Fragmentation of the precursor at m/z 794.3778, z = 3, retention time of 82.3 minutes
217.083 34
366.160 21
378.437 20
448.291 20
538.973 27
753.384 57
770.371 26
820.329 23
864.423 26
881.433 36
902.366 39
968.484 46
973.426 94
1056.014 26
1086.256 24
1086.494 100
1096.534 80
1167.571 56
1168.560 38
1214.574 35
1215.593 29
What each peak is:
b9: 973.426
y11: 1096.534
y7: 753.384
y12: 1167.571
y9: 968.484
y8: 881.433
b11: 1214.574
b2: 217.083
y8-NH3: 864.423
Plausible peptides: {"SELDDRADALQAGASQFETSAAK": 0.90}
Elemental formula: C98H157N29O40
Calculated mass: 2380.1143 Da
Matched intensity: 54%
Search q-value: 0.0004
Measured neutral mass: 2380.112 Da
Residues the ladder does not order: S1-E2, L3-A9, L10-Q11, G13-A14, F17-K23

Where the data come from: The sample is from Mus musculus. Proteins were cut into peptides with trypsin. Run on Orbitrap Exploris 480, fragmented with HCD.